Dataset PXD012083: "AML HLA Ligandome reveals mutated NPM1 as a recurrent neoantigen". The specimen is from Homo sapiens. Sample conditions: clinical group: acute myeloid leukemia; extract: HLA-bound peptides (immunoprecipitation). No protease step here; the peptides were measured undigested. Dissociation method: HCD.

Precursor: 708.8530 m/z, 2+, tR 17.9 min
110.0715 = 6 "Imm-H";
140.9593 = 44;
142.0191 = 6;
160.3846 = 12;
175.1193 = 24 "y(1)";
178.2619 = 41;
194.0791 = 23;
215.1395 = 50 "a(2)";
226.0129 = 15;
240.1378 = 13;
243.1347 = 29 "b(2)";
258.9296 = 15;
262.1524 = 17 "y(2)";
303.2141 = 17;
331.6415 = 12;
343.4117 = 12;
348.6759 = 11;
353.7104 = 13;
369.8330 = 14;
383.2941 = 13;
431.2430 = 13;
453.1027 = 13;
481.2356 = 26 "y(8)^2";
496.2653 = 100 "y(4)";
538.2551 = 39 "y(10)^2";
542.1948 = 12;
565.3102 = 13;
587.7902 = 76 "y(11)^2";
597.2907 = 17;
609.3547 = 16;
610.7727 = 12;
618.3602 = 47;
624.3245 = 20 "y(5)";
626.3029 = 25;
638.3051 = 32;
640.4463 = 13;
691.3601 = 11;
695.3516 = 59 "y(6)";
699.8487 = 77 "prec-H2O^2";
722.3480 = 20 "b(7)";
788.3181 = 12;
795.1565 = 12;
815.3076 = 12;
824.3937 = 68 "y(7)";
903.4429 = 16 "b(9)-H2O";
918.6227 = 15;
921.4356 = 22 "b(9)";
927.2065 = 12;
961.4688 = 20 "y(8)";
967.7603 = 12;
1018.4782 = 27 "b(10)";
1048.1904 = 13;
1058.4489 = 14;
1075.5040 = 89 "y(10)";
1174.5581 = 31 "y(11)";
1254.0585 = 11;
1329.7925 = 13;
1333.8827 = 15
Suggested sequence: EIVGGHEAQPHSR
Reliability: firm
Formula: C59H93N21O20
Calculated monoisotopic mass: 1415.6906 Da
Explained intensity: 57%
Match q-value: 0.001
Source protein: Myeloblastin (PRTN3, P24158)
Protein positions: 27-39
Taxon: Homo sapiens